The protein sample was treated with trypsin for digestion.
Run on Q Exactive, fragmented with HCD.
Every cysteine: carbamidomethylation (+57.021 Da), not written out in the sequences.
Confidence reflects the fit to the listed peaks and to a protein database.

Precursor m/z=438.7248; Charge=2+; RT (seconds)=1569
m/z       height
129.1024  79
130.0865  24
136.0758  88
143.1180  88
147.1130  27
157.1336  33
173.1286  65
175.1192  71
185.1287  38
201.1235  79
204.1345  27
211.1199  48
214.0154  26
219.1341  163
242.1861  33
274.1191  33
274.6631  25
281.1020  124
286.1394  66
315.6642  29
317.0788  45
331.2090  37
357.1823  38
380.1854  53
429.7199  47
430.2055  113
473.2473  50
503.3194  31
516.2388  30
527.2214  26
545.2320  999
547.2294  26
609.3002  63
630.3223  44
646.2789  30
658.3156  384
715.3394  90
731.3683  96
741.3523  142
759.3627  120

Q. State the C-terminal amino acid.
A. It is valine (V).

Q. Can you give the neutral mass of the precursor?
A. 875.435 Da, which is the difference m/z − 1.00728 multiplied by 2.

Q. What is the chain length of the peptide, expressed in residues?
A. Residues: 8.

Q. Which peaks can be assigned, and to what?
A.
  219.13 y2 +TV
  430.21 b4
  545.23 b5 +D
  658.32 b6 +L
  759.36 b7 +T
  380.19 b7(2+)
  201.12 y2-H2O
  211.12 b2-NH3
  527.22 b5-H2O
  741.35 b7-H2O
  630.32 a6
  731.37 a7
  429.72 parent-H2O(2+)

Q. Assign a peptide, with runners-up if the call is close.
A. ARSDDLTV [98%]

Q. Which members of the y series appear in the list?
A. y2.

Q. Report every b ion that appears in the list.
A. b4, b5, b6 and b7.

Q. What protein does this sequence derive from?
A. Gap junction alpha-8 protein (GJA8, P48165), residues 426 to 433.